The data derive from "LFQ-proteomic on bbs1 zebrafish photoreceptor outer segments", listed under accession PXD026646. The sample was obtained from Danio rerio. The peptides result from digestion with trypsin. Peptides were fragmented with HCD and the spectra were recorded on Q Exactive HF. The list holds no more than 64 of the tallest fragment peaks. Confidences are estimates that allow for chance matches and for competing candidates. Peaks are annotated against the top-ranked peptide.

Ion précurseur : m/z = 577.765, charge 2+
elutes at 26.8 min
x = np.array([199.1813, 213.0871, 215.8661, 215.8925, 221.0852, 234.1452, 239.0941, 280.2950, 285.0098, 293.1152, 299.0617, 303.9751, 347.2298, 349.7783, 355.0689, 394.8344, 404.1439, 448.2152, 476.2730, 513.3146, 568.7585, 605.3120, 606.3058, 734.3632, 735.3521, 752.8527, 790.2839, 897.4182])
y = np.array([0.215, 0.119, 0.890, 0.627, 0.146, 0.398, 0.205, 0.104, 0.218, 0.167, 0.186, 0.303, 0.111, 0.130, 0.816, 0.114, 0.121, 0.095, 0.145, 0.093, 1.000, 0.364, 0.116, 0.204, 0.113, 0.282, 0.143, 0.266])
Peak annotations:
  234.1452 y2 +SK
  347.2298 y3 +I
  476.2730 y4 +E
  605.3120 y5 +E
  734.3632 y6 +E
  897.4182 y7 +Y
  404.1439 b3-NH3
  790.2839 b6-H2O
  568.7585 p-H2O 2+
Best candidate: QEYEEEISK [very strong, 99%]
PTMs: none; Chemical formula: C49H75N11O21; Monoisotopic mass: 1153.5139 Da; Explained intensity: 36%; Cleavages seen: 6 of 8; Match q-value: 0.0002; Protein match: 2-oxoglutarate dehydrogenase complex component E1 isoform X1 (ogdhb, A0AC58GNM5); Taxon: Danio rerio; Observed mass: 1153.515 Da